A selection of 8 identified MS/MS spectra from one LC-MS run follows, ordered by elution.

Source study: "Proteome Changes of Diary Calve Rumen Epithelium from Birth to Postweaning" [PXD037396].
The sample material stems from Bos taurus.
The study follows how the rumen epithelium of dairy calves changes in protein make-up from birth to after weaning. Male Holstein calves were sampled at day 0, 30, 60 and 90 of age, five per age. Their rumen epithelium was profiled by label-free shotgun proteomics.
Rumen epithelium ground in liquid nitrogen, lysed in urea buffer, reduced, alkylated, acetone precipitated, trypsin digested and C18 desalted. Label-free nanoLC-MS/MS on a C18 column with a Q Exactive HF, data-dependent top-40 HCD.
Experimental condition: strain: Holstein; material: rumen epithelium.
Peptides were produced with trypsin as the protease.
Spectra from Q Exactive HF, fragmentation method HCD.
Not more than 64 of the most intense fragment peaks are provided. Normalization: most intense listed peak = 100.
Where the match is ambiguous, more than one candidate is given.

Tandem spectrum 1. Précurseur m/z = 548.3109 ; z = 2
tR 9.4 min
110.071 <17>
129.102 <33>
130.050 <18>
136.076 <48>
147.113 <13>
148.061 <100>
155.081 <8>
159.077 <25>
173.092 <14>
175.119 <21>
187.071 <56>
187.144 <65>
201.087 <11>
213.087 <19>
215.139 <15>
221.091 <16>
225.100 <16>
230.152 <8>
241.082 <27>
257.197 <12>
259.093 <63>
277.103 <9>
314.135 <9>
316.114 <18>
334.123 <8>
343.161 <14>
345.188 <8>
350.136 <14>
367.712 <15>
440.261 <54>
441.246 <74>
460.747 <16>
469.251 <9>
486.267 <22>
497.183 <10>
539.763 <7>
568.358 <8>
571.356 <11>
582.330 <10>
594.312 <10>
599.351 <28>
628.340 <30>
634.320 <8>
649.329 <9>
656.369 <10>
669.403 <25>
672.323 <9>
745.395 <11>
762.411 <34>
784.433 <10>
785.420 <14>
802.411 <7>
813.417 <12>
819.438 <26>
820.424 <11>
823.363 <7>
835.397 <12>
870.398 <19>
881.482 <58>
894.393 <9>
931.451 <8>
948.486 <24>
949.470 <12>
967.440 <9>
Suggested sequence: TLPDTKPAPR - 99%
Modified residues: none | Precursor mass error: -1.1 ppm | Matched intensity: 26% | Residues whose order the peaks leave open: T1-L2, P7-P9
Annotated peaks: {"441.246": "y8++", "187.144": "a2+", "881.482": "y8+", "440.261": "y4+", "669.403": "y6+", "175.119": "y1+", "215.139": "b2+", "784.433": "y7+", "656.369": "b6+", "314.135": "int(PDT)", "568.358": "y5+"}
Probable second peptide in the scan: KKNDIYGEE, 2+, precursor 548.27. Ions: y1+ 148.061, b2+ 257.197, y2+ 277.103, y3+ 334.123, b4+ 486.267, b5+ 599.351, b6+ 762.411, b7+ 819.438, y8+ 967.440

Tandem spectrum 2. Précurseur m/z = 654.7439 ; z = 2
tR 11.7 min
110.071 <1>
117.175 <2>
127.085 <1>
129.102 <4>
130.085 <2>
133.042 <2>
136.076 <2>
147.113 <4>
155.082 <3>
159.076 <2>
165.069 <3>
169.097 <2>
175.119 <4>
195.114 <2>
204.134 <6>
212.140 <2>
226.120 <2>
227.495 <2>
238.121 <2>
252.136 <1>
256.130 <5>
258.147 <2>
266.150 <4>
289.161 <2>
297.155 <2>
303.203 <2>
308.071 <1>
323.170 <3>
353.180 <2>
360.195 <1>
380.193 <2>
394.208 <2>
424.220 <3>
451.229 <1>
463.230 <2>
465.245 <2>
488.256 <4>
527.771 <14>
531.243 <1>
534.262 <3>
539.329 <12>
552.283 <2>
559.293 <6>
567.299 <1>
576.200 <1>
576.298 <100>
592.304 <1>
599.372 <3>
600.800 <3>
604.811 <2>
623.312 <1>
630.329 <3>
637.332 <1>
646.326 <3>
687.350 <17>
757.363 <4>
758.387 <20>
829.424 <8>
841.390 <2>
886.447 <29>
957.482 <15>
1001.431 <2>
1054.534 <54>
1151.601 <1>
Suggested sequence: M[Oxidation]C[Carbamidomethyl]C[Carbamidomethyl]C[Carbamidomethyl]TYNVGK - 90%
Modified residues: oxidation on M1, carbamidomethylation on C2, carbamidomethylation on C3 and carbamidomethylation on C4 | Precursor mass error: -2.6 ppm | Matched intensity: 6% | Residues whose order the peaks leave open: M1-C2, C4-N7
Annotated peaks: {"204.134": "y2+", "147.113": "y1+", "129.102": "y1-H2O+", "136.076": "imm. Y", "1001.431": "y8+", "130.085": "y1-NH3+", "303.203": "y3+", "133.042": "imm. C(cam)", "841.390": "y7+", "308.071": "b2+"}

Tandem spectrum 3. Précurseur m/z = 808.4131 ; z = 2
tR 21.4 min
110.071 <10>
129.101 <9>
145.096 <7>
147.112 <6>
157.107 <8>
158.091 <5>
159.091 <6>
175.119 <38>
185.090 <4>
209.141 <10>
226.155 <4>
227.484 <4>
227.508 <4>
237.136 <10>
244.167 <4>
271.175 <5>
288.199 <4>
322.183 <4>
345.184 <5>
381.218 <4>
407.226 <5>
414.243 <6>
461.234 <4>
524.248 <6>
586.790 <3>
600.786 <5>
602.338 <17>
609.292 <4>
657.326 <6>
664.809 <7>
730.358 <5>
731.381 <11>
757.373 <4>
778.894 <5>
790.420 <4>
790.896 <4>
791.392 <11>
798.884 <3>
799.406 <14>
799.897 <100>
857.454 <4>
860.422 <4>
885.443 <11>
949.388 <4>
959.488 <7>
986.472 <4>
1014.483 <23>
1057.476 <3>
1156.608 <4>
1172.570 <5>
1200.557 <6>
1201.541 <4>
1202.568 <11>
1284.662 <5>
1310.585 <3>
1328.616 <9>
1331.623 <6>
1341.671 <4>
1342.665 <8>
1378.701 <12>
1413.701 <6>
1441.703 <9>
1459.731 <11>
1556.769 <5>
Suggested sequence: RKENEVEEWQLR - 99%
Modified residues: none | Precursor mass error: +0.1 ppm | Matched intensity: 63% | Residues whose order the peaks leave open: N4-E5
Annotated peaks: {"799.897": "p-NH3++", "175.119": "y1+", "1014.483": "b8+", "602.338": "y4+", "799.406": "p-H2O++", "1459.731": "y11+", "731.381": "y5+", "885.443": "b7+", "1202.568": "y9+", "1441.703": "b11+", "1328.616": "b10+", "157.107": "y1-H2O+", "959.488": "y7+", "664.809": "b10++", "657.326": "b5+", "159.091": "imm. W", "1413.701": "a11+", "414.243": "b3+", "1331.623": "y10+", "1200.557": "b9+", "271.175": "y2-NH3+", "158.091": "y1-NH3+", "730.358": "y11++", "600.786": "b9++", "1172.570": "a9+", "288.199": "y2+", "860.422": "y6+"}

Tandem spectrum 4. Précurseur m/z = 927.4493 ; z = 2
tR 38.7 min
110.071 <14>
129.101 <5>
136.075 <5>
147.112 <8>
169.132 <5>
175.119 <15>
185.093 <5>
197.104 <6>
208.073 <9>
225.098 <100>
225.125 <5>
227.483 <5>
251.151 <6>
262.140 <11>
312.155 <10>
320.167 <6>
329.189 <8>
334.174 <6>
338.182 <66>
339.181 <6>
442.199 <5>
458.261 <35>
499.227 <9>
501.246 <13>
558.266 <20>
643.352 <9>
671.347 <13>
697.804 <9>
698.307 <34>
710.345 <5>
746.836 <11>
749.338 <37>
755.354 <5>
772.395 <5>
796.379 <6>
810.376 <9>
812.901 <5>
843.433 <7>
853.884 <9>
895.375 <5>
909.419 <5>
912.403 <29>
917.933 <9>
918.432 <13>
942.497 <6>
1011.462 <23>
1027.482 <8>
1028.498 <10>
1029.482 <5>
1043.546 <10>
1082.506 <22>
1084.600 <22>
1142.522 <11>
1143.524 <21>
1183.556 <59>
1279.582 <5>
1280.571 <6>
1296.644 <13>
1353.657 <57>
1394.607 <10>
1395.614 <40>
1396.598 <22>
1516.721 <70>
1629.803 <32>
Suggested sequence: SHLYGITAVYPYC[Carbamidomethyl]PGR - 99%
Modified residues: carbamidomethylation on C13 | Precursor mass error: -4.8 ppm | Matched intensity: 63% | Residues whose order the peaks leave open: S1-H2, P11-C13, P14-G15
Annotated peaks: {"225.098": "b2+", "1516.721": "y13+", "338.182": "b3+", "1183.556": "y10+", "1353.657": "y12+", "749.338": "y6+", "1629.803": "y14+", "912.403": "y7+", "1011.462": "y8+", "1082.506": "y9+", "558.266": "b5+", "175.119": "y1+", "110.071": "imm. H", "918.432": "p-H2O++", "501.246": "b4+", "671.347": "b6+", "1296.644": "y11+", "643.352": "a6+", "329.189": "y3+", "843.433": "b8+", "942.497": "b9+", "320.167": "b3-H2O+", "197.104": "a2+", "334.174": "int(LYG)", "251.151": "int(HL)", "136.075": "imm. Y", "895.375": "y7-NH3+", "772.395": "b7+"}

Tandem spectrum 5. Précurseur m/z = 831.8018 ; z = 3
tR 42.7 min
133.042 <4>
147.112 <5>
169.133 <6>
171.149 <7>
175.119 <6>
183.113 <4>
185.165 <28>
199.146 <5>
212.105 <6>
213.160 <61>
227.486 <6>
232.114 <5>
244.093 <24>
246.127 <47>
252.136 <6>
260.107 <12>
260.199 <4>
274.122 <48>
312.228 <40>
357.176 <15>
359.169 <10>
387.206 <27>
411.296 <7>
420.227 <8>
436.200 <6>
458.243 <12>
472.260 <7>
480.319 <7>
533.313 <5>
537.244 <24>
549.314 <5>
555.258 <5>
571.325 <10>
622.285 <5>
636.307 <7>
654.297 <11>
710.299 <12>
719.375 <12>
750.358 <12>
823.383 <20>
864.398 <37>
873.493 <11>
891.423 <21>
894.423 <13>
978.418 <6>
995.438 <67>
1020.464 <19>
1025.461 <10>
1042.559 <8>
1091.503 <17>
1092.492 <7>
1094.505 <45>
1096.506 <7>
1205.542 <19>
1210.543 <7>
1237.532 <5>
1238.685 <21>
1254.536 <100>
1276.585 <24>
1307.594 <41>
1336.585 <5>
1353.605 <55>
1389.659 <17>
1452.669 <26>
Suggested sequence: LAIHNPNLPATLPVTSQNIQPVR - 90%
Modified residues: none | Precursor mass error: -1.1 ppm | Matched intensity: 5% | Residues whose order the peaks leave open: L1-N5, P6-L8, P9-L12, T15-V22
Annotated peaks: {"1238.685": "y11+", "873.493": "b8+", "571.325": "y10++", "1042.559": "y9+", "175.119": "y1+", "549.314": "b5+"}
Probable second peptide in the scan: C[Carbamidomethyl]LLANAEGDGELC[Carbamidomethyl]IK, 2+, precursor 831.89. Ions: y1+ 147.112, y2+ 260.199, b2+ 274.122, b3+ 387.206, y3+ 420.227, b4+ 458.243, y4+ 533.313, y6+ 719.375, y8+ 891.423, y9+ 1020.464, y10+ 1091.503, y11+ 1205.542, y12+ 1276.585, y13+ 1389.659

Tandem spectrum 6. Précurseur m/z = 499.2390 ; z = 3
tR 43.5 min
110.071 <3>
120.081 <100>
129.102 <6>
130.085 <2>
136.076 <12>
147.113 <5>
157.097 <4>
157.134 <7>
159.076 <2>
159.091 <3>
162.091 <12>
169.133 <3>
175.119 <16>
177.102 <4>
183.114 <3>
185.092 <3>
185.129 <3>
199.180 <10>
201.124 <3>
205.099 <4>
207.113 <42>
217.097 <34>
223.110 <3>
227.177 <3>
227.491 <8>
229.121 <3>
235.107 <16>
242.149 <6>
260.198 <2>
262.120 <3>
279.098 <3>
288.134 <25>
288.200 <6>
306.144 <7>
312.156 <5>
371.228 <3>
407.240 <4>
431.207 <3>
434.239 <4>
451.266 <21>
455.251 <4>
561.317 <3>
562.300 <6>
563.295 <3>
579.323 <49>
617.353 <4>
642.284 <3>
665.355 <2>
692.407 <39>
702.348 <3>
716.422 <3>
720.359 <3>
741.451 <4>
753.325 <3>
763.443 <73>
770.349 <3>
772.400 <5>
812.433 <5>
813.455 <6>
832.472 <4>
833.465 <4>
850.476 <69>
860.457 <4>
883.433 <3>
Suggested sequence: FGFFNLQEDNHK - 90%
Modified residues: none | Precursor mass error: +4.0 ppm | Matched intensity: 20% | Residues whose order the peaks leave open: F1-G2, F3-N5, E8-H11
Annotated peaks: {"120.081": "imm. F", "129.102": "y1-H2O+", "147.113": "y1+", "177.102": "a2+", "205.099": "b2+", "642.284": "y5+", "883.433": "y7+", "110.071": "imm. H", "753.325": "y6-NH3+", "770.349": "y6+", "431.207": "y10+++", "130.085": "y1-NH3+"}

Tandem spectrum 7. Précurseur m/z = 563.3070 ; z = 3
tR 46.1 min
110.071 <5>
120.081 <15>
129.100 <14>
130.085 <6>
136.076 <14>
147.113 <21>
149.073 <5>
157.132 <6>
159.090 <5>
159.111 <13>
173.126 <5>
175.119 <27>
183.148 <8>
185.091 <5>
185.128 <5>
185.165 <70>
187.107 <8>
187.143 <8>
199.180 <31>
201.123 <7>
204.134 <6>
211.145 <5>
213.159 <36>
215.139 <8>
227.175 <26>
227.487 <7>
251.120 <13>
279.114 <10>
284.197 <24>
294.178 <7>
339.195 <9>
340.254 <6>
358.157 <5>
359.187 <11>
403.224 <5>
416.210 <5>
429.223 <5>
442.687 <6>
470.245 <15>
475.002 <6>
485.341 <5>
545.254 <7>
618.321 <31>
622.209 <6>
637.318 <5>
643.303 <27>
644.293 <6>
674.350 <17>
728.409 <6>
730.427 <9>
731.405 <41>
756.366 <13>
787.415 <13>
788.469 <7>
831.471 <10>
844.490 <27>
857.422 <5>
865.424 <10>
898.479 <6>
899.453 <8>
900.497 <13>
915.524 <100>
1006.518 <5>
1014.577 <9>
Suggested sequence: ERVEELTTDLEILK - 90%
Modified residues: none | Precursor mass error: -2.8 ppm | Matched intensity: 12% | Residues whose order the peaks leave open: E1-E5, L6-T7, D9-E11
Annotated peaks: {"643.303": "b5+", "147.113": "y1+", "129.100": "y1-H2O+", "831.471": "y7+", "730.427": "y6+", "187.143": "y3++", "130.085": "y1-NH3+", "857.422": "b7+", "429.223": "b7++"}

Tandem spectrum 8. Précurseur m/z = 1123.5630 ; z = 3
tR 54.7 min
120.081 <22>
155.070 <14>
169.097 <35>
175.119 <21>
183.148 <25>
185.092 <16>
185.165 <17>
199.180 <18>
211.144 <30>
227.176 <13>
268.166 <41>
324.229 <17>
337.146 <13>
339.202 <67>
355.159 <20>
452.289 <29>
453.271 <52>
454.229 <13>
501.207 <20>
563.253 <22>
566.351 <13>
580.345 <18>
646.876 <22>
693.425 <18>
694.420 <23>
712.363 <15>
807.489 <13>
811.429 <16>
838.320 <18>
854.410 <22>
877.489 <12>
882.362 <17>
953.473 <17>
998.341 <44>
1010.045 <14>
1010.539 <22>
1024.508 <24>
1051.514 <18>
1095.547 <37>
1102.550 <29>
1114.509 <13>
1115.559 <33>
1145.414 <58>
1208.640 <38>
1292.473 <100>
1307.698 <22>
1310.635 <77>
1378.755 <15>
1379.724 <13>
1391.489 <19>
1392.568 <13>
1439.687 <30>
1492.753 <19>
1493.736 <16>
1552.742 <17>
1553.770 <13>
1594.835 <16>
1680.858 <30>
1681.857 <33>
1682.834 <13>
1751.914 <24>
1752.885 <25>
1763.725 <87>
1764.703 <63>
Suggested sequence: LVPLQIQLTTLGNLTPSSTVFFC[Carbamidomethyl]C[Carbamidomethyl]DMQER - 90%
Modified residues: carbamidomethylation on C23 and carbamidomethylation on C24 | Precursor mass error: +1.7 ppm | Matched intensity: 32% | Residues whose order the peaks leave open: L1-T15, P16-V20, C24-D25, M26-E28
Annotated peaks: {"1292.473": "y9+", "1763.725": "y14+", "339.202": "int(PLQ)", "1145.414": "y8+", "998.341": "y7+", "452.289": "int(PLQI)", "563.253": "y4+", "120.081": "imm. F", "175.119": "y1+", "693.425": "int(PLQIQL)", "838.320": "y6+", "580.345": "int(PLQIQ)", "882.362": "y14++", "185.165": "a2+"}